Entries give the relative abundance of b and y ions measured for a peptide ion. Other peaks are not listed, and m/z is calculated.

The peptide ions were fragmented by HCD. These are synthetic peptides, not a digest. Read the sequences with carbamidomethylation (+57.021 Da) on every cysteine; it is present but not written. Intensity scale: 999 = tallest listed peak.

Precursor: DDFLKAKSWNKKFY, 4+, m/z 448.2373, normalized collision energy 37
(182.081 : 999) y1
(231.061 : 303) b2
(329.150 : 561) y2
(378.130 : 73) b3
(391.213 : 66) y9+++
(433.912 : 60) y10+++
(443.235 : 57) y6++
(457.245 : 344) y3
(471.606 : 118) y11+++
(486.751 : 112) y7++
(520.629 : 48) y12+++
(550.798 : 182) y8++
(585.340 : 165) y4
(586.317 : 383) y9++
(650.364 : 318) y10++
(699.382 : 162) y5
(706.906 : 120) y11++
(885.462 : 46) y6
(972.494 : 172) y7

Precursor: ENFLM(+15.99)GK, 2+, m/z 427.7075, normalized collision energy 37
(147.113 : 229) y1
(204.134 : 765) y2
(232.631 : 9) y4++
(244.093 : 132) b2
(306.165 : 12) y5++
(351.170 : 999) y3
(391.161 : 13) b3
(464.254 : 409) y4
(611.322 : 116) y5
(725.365 : 9) y6

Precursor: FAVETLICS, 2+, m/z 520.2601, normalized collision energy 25
(106.050 : 118) y1
(219.113 : 137) b2
(266.081 : 999) y2
(379.165 : 94) y3
(548.271 : 90) b5
(661.356 : 388) b6
(774.440 : 266) b7

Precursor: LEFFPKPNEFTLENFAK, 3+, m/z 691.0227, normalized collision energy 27
(147.113 : 39) y1
(218.150 : 44) y2
(243.134 : 999) b2
(361.198 : 15) y6++
(365.218 : 27) y3
(390.202 : 248) b3
(411.721 : 23) y7++
(479.261 : 74) y4
(485.256 : 17) y8++
(487.261 : 5) b8++
(537.271 : 36) b4
(551.782 : 24) b9++
(608.304 : 138) y5
(625.316 : 7) b10++
(634.324 : 5) b5
(655.325 : 139) y11++
(675.840 : 21) b11++
(719.372 : 88) y12++
(721.388 : 149) y6
(732.382 : 3) b12++
(767.899 : 895) y13++
(796.903 : 3) b13++
(822.436 : 202) y7
(841.433 : 359) y14++
(914.967 : 907) y15++
(969.504 : 64) y8
(973.514 : 9) b8
(979.488 : 176) y16++
(1102.557 : 58) b9
(1212.589 : 12) y10
(1249.625 : 13) b10
(1309.642 : 255) y11
(1350.673 : 15) b11
(1437.737 : 8) y12
(1534.790 : 28) y13

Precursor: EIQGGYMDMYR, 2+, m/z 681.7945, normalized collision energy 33
(175.119 : 188) y1
(243.134 : 87) b2
(338.182 : 94) y2
(371.193 : 28) b3
(469.223 : 341) y3
(584.250 : 329) y4
(715.290 : 416) y5
(878.354 : 157) y6
(935.375 : 260) y7
(992.396 : 999) y8
(1120.455 : 307) y9

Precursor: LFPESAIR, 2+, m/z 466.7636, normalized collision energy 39
(175.119 : 290) y1
(261.160 : 37) b2
(288.203 : 34) y2
(336.687 : 265) y6++
(359.240 : 69) y3
(446.272 : 828) y4
(575.315 : 716) y5
(672.367 : 999) y6
(819.436 : 24) y7

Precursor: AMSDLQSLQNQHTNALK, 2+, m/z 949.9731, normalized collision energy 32
(147.113 : 707) y1
(203.085 : 588) b2
(260.197 : 261) y2
(331.234 : 173) y3
(405.144 : 640) b4
(445.277 : 158) y4
(518.228 : 454) b5
(546.325 : 406) y5
(646.286 : 158) b6
(683.383 : 412) y6
(733.319 : 165) b7
(848.934 : 122) y15++
(925.485 : 495) y8
(1053.544 : 572) y9
(1088.504 : 125) b10
(1166.628 : 333) y10
(1216.563 : 143) b11
(1253.660 : 999) y11
(1381.718 : 327) y12
(1696.861 : 139) y15

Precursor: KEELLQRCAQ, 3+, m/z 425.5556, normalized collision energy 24
(147.076 : 451) y1
(218.114 : 30) y2
(258.145 : 41) b2
(307.181 : 41) b5++
(331.656 : 24) y5++
(378.144 : 19) y3
(387.187 : 73) b3
(388.198 : 42) y6++
(449.261 : 98) b7++
(500.271 : 621) b4
(529.277 : 307) b8++
(534.245 : 196) y4
(564.795 : 999) b9++
(613.356 : 138) b5
(662.304 : 313) y5
(775.388 : 13) y6

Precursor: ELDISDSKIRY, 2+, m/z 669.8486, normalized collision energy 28
(182.081 : 19) y1
(243.134 : 76) b2
(338.182 : 100) y2
(358.161 : 329) b3
(391.214 : 14) y6++
(434.730 : 121) y7++
(451.266 : 74) y3
(471.245 : 31) b4
(491.272 : 245) y8++
(548.785 : 353) y9++
(558.277 : 22) b5
(579.312 : 104) b10++
(605.327 : 160) y10++
(666.393 : 262) y5
(781.420 : 240) y6
(868.452 : 999) y7
(981.536 : 233) y8
(1001.515 : 26) b9
(1096.563 : 483) y9
(1209.647 : 14) y10

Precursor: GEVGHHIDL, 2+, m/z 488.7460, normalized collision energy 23
(132.102 : 51) y1
(187.071 : 344) b2
(247.129 : 318) y2
(286.140 : 85) b3
(309.143 : 16) b6++
(317.669 : 7) y5++
(343.161 : 29) b4
(346.180 : 37) y6++
(360.213 : 45) y3
(365.685 : 132) b7++
(395.714 : 551) y7++
(423.199 : 999) b8++
(460.235 : 53) y8++
(497.272 : 103) y4
(617.279 : 204) b6
(634.331 : 80) y5
(691.352 : 451) y6
(730.363 : 287) b7
(790.421 : 302) y7
(845.390 : 83) b8

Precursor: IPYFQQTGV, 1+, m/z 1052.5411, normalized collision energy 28
(175.108 : 24) y2
(211.144 : 231) b2
(374.207 : 280) b3
(521.276 : 394) b4
(532.273 : 244) y5
(649.334 : 999) b5
(679.341 : 231) y6
(777.393 : 966) b6
(842.404 : 81) y7
(878.441 : 570) b7
(935.462 : 245) b8
(939.457 : 933) y8

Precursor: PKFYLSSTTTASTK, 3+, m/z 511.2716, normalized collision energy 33
(147.113 : 214) y1
(226.155 : 256) b2
(248.160 : 218) y2
(254.142 : 29) y5++
(304.666 : 42) y6++
(325.189 : 19) b5++
(335.193 : 395) y3
(368.705 : 43) b6++
(373.223 : 117) b3
(406.230 : 440) y4
(412.221 : 22) b7++
(507.277 : 818) y5
(536.287 : 116) b4
(599.311 : 34) b11++
(608.325 : 999) y6
(649.371 : 149) b5
(693.351 : 46) b13++
(709.373 : 514) y7
(736.403 : 132) b6
(796.405 : 396) y8
(823.435 : 71) b7
(883.437 : 310) y9
(924.483 : 53) b8
(996.521 : 23) y10